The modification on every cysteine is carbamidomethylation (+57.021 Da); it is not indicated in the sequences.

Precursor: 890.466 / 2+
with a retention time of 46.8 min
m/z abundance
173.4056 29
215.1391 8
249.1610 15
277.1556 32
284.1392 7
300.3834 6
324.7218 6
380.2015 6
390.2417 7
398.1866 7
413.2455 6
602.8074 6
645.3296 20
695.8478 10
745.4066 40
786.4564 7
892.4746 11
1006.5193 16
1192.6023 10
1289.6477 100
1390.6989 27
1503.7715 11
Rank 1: YLITPWNFPLAMGTR [0.99]
Modified residues: none
Calculated mass: 1778.9178 Da
Share of listed intensity explained: 83%
Bonds covered: 7 of 14
Protein: Succinate-semialdehyde dehydrogenase [NADP(+)] GabD (gabD2, A0A0D8FTL2)
Position in protein: 156-170
Observed mass: 1778.917 Da
Termini: one end was not made by the enzyme
Order not fixed by the main ion series: Y1-L2, P9-R15
Annotation: 215.1391 IT internal; 249.1610 a2; 277.1556 b2; 284.1392 PW internal; 390.2417 b3; 398.1866 PWN internal; 645.3296 y11^2; 695.8478 y12^2; 745.4066 y7; 892.4746 y8; 1006.5193 y9; 1192.6023 y10; 1289.6477 y11; 1390.6989 y12; 1503.7715 y13

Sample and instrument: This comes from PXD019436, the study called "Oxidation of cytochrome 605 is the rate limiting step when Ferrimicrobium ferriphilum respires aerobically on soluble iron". Sample source (organism): Ferrimicrobium acidiphilum DSM 19497. Experimental condition: strain: DSM 19497; material: cells. The enzyme used for digestion was trypsin. Measured on Orbitrap Fusion (HCD).